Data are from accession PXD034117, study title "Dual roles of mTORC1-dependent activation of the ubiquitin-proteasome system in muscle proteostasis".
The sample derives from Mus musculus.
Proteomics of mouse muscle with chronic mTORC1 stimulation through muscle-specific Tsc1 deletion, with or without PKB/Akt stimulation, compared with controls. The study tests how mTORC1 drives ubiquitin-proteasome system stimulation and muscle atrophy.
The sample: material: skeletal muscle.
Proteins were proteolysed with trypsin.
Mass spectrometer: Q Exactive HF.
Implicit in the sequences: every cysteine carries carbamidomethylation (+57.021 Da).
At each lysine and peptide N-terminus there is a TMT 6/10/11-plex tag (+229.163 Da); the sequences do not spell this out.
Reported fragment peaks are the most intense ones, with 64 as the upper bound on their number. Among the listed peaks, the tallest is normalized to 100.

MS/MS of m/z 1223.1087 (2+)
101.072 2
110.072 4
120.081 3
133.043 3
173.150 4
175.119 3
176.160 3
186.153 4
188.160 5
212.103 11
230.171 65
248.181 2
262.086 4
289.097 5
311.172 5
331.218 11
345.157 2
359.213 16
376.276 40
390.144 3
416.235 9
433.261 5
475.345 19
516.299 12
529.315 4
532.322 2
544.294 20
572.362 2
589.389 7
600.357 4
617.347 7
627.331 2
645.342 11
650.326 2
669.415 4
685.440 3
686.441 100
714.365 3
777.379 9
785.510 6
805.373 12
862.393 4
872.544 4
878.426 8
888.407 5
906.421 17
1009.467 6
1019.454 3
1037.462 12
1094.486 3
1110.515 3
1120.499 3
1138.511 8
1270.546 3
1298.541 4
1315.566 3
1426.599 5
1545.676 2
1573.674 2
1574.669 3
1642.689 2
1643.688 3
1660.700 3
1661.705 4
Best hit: EGQTCTMTCQFSVPNVK
Estimated probability: 0.99
Mods: only the fixed ones
Monoisotopic mass: 2444.1904 Da
Bonds covered: 16 of 16
Residues whose order the peaks leave open: none
Fragment matches: immonium Q (101.072) | immonium F (120.081) | immonium C(cam) (133.043) | int(PN) (212.103) | intact tag (230.171) | int(TC) (262.086) | int(CQ) (289.097) | int(VPN) (311.172) | a1 (331.218) | b1 (359.213) | y1 (376.276) | int(QTC) (390.144) | b2 (416.235) | y2 (475.345) | a3 (516.299) | b3 (544.294) | y3-17 (572.362) | y3 (589.389) | a4 (617.347) | b4-18 (627.331) | b4 (645.342) | y4-17 (669.415) | y4 (686.441) | a5 (777.379) | y5 (785.510) | b5 (805.373) | y6 (872.544) | a6 (878.426) | b6-18 (888.407) | b6 (906.421) | a7 (1009.467) | b7-18 (1019.454) | b7 (1037.462) | a8 (1110.515) | b8-18 (1120.499) | b8 (1138.511) | a9 (1270.546) | b9 (1298.541) | b10 (1426.599) | a11 (1545.676) | b11 (1573.674) | b11 iso1 (1574.669) | b12-18 (1642.689) | b12-18 iso1 (1643.688) | b12 (1660.700) | b12 iso1 (1661.705)